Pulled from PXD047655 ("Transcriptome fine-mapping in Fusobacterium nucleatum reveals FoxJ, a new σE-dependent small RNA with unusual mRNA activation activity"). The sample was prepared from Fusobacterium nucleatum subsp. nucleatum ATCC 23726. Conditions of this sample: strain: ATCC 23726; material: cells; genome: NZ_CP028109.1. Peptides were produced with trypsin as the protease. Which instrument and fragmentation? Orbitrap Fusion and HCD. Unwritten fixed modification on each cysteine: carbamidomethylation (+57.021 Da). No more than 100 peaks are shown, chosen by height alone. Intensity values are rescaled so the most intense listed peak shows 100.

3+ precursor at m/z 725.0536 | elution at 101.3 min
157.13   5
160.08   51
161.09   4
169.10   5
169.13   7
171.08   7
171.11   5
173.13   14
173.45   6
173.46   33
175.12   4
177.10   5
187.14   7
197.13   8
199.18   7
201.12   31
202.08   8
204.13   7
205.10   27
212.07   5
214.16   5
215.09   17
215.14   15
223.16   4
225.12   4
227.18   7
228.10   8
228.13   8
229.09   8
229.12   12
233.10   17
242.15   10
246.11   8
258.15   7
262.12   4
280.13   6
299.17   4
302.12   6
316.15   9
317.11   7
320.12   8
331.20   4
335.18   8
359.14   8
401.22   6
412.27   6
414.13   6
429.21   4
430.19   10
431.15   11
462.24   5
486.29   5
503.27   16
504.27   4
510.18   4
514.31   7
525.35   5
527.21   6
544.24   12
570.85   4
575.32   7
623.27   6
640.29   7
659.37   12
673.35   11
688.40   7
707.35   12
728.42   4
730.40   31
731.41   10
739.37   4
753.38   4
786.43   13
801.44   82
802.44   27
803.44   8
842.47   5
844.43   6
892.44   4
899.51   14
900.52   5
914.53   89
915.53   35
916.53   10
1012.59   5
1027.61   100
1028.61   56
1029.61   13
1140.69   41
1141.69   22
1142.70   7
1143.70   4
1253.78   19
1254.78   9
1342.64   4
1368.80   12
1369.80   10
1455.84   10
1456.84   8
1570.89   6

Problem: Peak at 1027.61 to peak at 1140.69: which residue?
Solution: Measured gap 113.08 versus residue mass 113.08: a match to leucine or isoleucine (L/I).

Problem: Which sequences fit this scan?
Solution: MTSGLNNSDLIILAARPAMGK
How sure: 0.99

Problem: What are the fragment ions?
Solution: 1027.61 [y10], 914.53 [y9], 801.44 [y8], 1028.61 [y10 iso1], 1140.69 [y11], 915.53 [y9 iso1], 201.12 [int. DL-CO], 730.40 [y7], 205.10 [a2], 802.44 [y8 iso1], 1141.69 [y11 iso1], 1253.78 [y12], 233.10 [b2], 215.09 [b2-H2O], 503.27 [y5], 1029.61 [y10 iso2], 229.12 [int. DL], 659.37 [y6], 1368.80 [y13], 431.15 [int. NNSD], 430.19 [int. NSDL], 1455.84 [y14], 916.53 [y9 iso2], 731.41 [y7 iso1], 1369.80 [y13 iso1], 316.15 [int. SDL], 1254.78 [y12 iso1], 228.13 [int. LN], 229.09 [int. NN], 359.14 [b4-H2O], 803.44 [y8 iso2], 228.10 [int. TSG-H2O], 335.18 [y3], 1456.84 [y14 iso1], 246.11 [int. TSG], 202.08 [int. NS], 320.12 [b3], 204.13 [y2], 199.18 [int. LI-CO], 317.11 [int. NSD], 1142.70 [y11 iso2], 227.18 [int. LI], 258.15 [int. SGL], 514.31 [y10++], 302.12 [b3-H2O], 401.22 [y8++], 412.27 [int. LAAR], 169.10 [int. PA], 171.11 [int. GL], 842.47 [y16++], 504.27 [y5 iso1], 570.85 [y11++], 1143.70 [y11 iso3], 728.42 [y14++], 429.21 [int. LNNS]

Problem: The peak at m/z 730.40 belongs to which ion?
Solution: m/z 730.40 is due to y7, that is, the last 7 residues (ARPAMGK), charge 1+.